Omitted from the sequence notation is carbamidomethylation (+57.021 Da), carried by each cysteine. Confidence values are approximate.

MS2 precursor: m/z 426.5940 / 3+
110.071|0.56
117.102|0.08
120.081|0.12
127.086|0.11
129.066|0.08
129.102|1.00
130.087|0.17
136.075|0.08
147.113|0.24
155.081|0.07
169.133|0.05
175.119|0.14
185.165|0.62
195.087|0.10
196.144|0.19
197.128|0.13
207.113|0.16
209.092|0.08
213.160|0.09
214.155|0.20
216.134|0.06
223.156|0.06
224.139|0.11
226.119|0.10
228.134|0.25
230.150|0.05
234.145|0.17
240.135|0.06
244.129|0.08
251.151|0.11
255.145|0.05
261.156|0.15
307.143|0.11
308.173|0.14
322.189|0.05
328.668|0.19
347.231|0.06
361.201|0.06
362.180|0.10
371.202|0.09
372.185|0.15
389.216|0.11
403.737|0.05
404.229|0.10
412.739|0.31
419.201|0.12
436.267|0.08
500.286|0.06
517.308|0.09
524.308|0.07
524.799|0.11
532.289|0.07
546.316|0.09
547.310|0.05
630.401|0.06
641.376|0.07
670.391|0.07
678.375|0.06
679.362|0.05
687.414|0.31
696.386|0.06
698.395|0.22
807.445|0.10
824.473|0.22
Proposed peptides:
1) LVQIHGLKQNK - 99%
Modifications: none | Theoretical neutral mass: 1276.7616 Da | Error: -1.1 ppm | Explained intensity: 54% | Order not shown by the fragments: L1-V2, Q3-I4, G6-L7
Peak identities:
110.071|0.56 "immonium H"
117.102|0.08 "?"
120.081|0.12 "?"
127.086|0.11 "?"
129.066|0.08 "?"
129.102|1.00 "y1-H2O"
130.087|0.17 "y1-NH3"
136.075|0.08 "?"
147.113|0.24 "y1"
155.081|0.07 "?"
169.133|0.05 "?"
175.119|0.14 "?"
185.165|0.62 "a2"
195.087|0.10 "?"
196.144|0.19 "?"
197.128|0.13 "?"
207.113|0.16 "?"
209.092|0.08 "?"
213.160|0.09 "b2"
214.155|0.20 "?"
216.134|0.06 "?"
223.156|0.06 "?"
224.139|0.11 "?"
226.119|0.10 "?"
228.134|0.25 "?"
230.150|0.05 "?"
234.145|0.17 "?"
240.135|0.06 "?"
244.129|0.08 "y2-NH3"
251.151|0.11 "?"
255.145|0.05 "?"
261.156|0.15 "y2"
307.143|0.11 "?"
308.173|0.14 "int. IHG"
322.189|0.05 "?"
328.668|0.19 "?"
347.231|0.06 "?"
361.201|0.06 "?"
362.180|0.10 "?"
371.202|0.09 "y3-H2O"
372.185|0.15 "y3-NH3"
389.216|0.11 "y3"
403.737|0.05 "?"
404.229|0.10 "y7-NH3^2"
412.739|0.31 "y7^2"
419.201|0.12 "?"
436.267|0.08 "int. HGLK"
500.286|0.06 "y4-NH3"
517.308|0.09 "y4"
524.308|0.07 "?"
524.799|0.11 "y9-NH3^2"
532.289|0.07 "?"
546.316|0.09 "?"
547.310|0.05 "?"
630.401|0.06 "?"
641.376|0.07 "?"
670.391|0.07 "y6-NH3"
678.375|0.06 "?"
679.362|0.05 "?"
687.414|0.31 "y6"
696.386|0.06 "?"
698.395|0.22 "?"
807.445|0.10 "y7-NH3"
824.473|0.22 "y7"

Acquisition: Sample details: run type: standard. Spectra were acquired by HCD fragmentation. Source: synthetic peptides.